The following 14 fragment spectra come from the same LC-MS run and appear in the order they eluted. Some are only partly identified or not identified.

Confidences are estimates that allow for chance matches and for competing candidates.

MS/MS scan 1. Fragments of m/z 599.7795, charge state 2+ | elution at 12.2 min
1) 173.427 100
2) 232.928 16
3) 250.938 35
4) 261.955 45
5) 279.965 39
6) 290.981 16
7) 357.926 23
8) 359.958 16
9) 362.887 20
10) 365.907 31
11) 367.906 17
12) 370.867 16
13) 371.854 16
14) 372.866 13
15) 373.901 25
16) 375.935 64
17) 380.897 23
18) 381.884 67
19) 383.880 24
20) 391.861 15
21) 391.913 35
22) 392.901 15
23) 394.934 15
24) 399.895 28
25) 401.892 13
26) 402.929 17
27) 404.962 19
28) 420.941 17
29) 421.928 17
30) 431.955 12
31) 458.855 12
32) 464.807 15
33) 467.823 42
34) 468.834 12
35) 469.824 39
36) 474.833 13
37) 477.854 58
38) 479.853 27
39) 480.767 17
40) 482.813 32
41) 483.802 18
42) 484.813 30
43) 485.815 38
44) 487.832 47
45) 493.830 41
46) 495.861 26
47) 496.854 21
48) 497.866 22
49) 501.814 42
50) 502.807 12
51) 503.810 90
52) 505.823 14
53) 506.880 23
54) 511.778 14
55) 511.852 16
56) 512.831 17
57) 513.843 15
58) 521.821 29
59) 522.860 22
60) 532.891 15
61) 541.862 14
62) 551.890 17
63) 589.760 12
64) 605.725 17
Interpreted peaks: -
Ranking: not identified

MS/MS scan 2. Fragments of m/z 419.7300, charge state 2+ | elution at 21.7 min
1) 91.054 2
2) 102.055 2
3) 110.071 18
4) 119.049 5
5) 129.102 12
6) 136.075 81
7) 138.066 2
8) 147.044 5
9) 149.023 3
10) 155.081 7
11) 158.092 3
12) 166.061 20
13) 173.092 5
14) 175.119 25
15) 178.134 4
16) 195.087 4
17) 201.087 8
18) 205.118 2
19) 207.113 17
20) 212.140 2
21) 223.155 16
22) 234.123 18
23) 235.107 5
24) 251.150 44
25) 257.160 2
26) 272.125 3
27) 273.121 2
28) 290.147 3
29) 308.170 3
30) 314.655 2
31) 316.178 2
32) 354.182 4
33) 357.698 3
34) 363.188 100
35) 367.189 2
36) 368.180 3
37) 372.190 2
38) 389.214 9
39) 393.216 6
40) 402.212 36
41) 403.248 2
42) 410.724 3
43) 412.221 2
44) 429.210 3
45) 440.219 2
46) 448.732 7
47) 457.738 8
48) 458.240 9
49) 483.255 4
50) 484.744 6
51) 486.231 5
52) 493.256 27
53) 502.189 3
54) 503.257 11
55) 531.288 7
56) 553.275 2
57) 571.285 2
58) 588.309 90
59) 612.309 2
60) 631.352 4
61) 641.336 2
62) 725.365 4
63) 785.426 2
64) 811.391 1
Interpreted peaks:
175.119: y1
531.288: y5
588.309: y6
725.365: y7
363.188: y7 2+
251.150: b2
308.170: b3
158.092: y1-NH3
257.160: y2-NH3
571.285: y6-NH3
354.182: y7-H2O 2+
223.155: a2
410.724: precursor-H2O 2+
195.087: internal-HG
102.055: immonium E
110.071: immonium H
Ranking:
1. LHGEGAVR | about even

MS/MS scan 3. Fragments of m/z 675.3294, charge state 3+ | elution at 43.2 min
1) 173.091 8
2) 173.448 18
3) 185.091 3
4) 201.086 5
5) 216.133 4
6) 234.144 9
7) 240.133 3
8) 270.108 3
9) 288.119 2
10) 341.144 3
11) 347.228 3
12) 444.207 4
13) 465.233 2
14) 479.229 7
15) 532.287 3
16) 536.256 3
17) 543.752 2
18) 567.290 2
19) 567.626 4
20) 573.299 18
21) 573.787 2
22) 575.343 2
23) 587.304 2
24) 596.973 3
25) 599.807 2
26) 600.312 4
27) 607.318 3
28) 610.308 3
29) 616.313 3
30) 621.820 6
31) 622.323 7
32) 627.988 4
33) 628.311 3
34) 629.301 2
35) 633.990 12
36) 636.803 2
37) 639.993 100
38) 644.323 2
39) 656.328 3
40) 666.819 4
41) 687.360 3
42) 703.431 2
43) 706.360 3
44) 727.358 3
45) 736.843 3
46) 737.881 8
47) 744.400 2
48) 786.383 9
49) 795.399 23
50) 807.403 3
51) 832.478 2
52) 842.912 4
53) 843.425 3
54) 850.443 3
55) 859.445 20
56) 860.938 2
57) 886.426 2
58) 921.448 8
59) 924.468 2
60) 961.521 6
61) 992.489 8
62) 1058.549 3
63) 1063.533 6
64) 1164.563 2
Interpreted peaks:
234.144: y2
347.228: y3
575.343: y5
703.431: y6
832.478: y7
961.521: y8
216.133: y2-H2O
587.304: y10-H2O 2+
Ranking:
1. [Acetyl]-AEKDTVM[Oxidation]ETEEKEVISK | more likely than not
2. AEK[Acetyl]DTVM[Oxidation]ETEEKEVISK | less likely
Protein's organism: Enterocloster hominis

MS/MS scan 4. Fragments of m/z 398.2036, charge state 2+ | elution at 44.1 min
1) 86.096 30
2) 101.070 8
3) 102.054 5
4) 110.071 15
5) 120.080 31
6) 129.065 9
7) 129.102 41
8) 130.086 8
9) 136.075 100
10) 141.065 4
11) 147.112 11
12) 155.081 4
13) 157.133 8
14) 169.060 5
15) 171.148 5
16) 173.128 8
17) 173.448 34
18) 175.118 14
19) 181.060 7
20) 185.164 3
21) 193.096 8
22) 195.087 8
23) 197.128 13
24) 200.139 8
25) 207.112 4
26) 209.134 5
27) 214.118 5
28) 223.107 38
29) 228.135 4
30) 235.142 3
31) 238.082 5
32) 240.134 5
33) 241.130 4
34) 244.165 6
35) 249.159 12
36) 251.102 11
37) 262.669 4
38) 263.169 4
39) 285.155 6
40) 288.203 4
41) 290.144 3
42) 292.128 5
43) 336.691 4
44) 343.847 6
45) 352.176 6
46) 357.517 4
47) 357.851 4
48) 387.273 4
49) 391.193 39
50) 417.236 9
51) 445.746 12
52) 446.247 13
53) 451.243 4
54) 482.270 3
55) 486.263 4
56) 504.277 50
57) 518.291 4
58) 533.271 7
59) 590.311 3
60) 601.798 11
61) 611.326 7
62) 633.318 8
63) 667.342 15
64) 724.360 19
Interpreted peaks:
175.118: y1
290.144: y2
391.193: y3
504.277: y4
667.342: y5
129.065: b2
292.128: b3
486.263: y4-H2O
101.070: a2
86.096: immonium L/I
136.075: immonium Y
Ranking:
1. GAYITDR | more likely than not

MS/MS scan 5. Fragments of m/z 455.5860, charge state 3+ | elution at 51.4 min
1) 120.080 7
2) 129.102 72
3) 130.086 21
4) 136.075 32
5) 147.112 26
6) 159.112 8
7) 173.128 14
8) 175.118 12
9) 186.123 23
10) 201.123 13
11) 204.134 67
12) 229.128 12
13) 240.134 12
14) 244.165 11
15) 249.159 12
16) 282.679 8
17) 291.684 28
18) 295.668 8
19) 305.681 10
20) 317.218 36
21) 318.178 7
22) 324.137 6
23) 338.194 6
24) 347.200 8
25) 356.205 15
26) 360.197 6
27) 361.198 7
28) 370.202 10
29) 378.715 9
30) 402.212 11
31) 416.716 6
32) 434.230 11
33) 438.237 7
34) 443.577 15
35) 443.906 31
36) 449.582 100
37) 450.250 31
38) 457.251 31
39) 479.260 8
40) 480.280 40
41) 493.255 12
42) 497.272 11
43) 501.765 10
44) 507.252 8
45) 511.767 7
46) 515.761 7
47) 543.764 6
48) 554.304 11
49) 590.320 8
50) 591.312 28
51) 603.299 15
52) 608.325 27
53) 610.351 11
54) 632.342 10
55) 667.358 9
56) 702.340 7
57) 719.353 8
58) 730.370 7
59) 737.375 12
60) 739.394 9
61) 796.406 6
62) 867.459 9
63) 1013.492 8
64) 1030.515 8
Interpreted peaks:
147.112: y1
204.134: y2
317.218: y3
159.112: y3 2+
480.280: y4
737.375: y6
554.304: y9 2+
129.102: y1-H2O
130.086: y1-NH3
186.123: y2-H2O
591.312: y5-NH3
240.134: b2-H2O
497.272: b4-H2O
610.351: b5-H2O
305.681: b5-H2O 2+
739.394: b6-H2O
370.202: b6-H2O 2+
867.459: b7-H2O
434.230: b7-H2O 2+
1030.515: b8-H2O
515.761: b8-H2O 2+
449.582: precursor-H2O 3+
136.075: immonium Y
Ranking:
1. EKKELEQYIGK | highly likely
Molecular formula: C61H101N15O20

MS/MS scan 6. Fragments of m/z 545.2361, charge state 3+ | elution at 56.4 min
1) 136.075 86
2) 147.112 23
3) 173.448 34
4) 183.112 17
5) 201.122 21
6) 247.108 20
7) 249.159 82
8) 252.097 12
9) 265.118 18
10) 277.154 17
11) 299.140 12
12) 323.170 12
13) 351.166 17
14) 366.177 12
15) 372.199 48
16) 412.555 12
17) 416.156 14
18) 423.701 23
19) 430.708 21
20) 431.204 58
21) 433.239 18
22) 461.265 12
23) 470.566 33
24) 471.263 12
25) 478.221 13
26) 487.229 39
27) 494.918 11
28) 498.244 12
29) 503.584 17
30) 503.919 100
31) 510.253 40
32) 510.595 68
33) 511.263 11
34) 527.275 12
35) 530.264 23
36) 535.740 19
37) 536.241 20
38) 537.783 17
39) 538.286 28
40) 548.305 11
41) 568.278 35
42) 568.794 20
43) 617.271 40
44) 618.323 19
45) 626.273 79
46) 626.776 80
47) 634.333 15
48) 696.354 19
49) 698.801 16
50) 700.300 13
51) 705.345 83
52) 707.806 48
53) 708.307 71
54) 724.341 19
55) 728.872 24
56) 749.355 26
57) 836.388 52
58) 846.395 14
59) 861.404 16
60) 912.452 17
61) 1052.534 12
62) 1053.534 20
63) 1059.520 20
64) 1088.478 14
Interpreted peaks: -
Ranking: unidentified

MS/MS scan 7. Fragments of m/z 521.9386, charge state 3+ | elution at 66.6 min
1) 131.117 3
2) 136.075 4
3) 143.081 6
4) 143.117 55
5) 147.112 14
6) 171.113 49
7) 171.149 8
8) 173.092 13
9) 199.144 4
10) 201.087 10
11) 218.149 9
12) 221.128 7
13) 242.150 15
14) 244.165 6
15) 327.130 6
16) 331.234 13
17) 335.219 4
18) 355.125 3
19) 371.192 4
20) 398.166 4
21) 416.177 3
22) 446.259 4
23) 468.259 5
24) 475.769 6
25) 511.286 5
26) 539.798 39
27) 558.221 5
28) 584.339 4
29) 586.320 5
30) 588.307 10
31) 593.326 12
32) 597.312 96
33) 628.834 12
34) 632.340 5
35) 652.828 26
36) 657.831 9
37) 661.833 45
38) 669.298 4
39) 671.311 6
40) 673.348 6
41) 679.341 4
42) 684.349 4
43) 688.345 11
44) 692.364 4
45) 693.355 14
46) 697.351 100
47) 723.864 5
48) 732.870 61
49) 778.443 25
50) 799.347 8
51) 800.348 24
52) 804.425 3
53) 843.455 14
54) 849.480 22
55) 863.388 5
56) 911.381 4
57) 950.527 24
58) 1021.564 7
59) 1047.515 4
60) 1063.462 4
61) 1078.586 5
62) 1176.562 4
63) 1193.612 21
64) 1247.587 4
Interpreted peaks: -
Ranking: no confident match

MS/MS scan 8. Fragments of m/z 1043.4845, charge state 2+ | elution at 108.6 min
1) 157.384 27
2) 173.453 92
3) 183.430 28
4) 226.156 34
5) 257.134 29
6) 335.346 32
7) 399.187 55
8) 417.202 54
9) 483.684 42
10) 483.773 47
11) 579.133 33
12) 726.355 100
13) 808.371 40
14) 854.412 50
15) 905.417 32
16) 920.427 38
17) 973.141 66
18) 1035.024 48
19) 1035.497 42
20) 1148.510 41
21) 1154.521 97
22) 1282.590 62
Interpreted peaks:
726.355: y7
854.412: y8
1154.521: y11
1282.590: y12
417.202: b4
399.187: b4-H2O
Ranking:
1. SLDTIC[+58.0055]IQGGWQPENGGPR | highly likely
Protein's organism: Enterocloster hominis

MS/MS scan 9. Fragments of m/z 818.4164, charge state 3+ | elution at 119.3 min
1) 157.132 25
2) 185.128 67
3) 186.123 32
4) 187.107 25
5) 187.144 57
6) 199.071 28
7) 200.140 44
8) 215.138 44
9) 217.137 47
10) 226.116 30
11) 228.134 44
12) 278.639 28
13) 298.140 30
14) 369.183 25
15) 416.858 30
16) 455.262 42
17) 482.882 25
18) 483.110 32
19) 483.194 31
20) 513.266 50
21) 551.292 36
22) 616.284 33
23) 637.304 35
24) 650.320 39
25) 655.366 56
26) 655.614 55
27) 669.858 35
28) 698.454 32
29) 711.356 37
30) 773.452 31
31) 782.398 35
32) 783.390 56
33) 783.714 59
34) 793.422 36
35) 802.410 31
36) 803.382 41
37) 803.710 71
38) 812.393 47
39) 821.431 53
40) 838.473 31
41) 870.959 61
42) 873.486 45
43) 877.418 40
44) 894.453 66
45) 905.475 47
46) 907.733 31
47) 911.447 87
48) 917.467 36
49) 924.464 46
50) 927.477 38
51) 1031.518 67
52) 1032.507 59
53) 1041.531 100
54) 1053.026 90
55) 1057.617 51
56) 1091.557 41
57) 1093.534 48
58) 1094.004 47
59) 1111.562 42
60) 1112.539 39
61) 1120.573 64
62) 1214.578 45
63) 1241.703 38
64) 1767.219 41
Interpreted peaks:
551.292: y5
793.422: y7
894.453: y8
1041.531: y9
711.356: b6
782.398: b7
911.447: b8
650.320: b11 2+
Ranking:
1. KLEENPAEPQYIFTEIGVGYR | highly likely
Molecular formula: C112H169N27O35
Protein's organism: Enterocloster citroniae

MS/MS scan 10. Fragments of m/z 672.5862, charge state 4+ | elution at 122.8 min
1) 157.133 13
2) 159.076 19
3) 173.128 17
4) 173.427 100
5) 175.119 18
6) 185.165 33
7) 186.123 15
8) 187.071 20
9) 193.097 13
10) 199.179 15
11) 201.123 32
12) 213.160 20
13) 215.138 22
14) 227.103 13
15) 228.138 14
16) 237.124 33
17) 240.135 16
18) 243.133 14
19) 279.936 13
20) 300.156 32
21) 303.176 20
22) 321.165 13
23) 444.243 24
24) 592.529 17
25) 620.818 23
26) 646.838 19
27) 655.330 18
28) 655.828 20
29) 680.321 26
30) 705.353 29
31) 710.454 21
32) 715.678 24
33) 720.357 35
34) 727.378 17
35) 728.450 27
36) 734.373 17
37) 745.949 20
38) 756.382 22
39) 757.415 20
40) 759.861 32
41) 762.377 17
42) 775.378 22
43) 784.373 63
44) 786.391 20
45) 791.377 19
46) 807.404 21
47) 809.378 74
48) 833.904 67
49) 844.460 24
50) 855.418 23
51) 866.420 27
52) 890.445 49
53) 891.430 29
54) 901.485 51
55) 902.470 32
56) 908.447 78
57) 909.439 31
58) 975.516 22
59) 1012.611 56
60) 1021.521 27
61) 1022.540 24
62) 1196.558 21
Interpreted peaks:
175.119: y1
757.415: y7
844.460: y8
655.330: y12 2+
784.373: y14 2+
833.904: y15 2+
890.445: y16 2+
809.378: b7
908.447: b8
1021.521: b9
775.378: y14-H2O 2+
791.377: b7-H2O
891.430: b8-NH3
655.828: y12 2+ isotope
Ranking:
1. DVHTVQEVLVEEVNDHSPDLVTGR | highly likely
Molecular formula: C114H183N33O42
Protein's organism: Enterocloster citroniae

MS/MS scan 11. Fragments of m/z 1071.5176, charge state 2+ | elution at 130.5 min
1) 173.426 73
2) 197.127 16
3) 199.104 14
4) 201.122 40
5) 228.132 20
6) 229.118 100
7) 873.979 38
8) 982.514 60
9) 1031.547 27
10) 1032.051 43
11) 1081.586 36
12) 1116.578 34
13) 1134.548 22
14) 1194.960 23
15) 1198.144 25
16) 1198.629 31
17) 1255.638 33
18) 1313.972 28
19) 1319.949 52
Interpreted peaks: -
Ranking: unassigned

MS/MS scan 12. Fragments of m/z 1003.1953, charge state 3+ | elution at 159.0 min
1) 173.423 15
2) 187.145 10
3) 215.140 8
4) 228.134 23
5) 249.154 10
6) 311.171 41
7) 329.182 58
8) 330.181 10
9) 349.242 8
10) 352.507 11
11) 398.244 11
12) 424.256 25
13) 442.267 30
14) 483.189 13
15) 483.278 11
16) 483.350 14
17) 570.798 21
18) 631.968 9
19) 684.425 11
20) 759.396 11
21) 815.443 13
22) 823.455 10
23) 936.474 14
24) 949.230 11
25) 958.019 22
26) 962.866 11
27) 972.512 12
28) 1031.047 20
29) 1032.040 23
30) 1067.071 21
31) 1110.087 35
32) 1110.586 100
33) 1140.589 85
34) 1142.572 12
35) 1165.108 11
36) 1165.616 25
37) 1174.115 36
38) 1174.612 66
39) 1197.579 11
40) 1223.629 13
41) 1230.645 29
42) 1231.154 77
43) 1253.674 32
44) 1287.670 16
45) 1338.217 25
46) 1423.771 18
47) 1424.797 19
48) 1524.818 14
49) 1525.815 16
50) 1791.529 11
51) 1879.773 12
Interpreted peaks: -
Ranking: none found

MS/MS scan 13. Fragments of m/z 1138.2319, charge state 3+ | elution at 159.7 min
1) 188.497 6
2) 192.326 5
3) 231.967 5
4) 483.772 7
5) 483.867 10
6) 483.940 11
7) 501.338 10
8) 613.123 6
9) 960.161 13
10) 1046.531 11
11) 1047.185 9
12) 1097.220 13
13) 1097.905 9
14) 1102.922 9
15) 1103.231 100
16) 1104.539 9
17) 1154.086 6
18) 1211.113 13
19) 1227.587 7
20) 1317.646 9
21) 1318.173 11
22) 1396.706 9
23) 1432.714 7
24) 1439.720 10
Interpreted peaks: -
Ranking: no reliable match

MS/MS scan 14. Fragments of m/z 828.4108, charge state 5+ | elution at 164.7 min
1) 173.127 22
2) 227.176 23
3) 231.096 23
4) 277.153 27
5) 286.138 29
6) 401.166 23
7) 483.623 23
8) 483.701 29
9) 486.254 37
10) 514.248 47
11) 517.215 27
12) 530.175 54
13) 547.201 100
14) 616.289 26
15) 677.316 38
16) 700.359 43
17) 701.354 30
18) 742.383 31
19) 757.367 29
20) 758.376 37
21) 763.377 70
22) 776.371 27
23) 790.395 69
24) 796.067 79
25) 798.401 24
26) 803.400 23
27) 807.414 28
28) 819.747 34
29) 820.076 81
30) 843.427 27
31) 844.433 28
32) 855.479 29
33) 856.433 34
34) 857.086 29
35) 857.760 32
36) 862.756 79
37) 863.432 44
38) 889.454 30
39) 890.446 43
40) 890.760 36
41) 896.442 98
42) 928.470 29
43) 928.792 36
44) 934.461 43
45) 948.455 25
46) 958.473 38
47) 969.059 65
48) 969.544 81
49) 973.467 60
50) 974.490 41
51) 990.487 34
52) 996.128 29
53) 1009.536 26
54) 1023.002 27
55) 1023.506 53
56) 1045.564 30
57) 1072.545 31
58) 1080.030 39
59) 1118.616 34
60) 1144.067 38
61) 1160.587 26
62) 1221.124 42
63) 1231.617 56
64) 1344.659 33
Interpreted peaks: -
Ranking: no peptide assigned

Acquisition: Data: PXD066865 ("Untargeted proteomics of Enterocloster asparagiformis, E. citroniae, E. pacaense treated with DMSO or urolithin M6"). Experimental condition: material: cell lysate; treatment: vehicle (DMSO); time: 4 h. Digestion: trypsin. Note that the instrument was Orbitrap Fusion.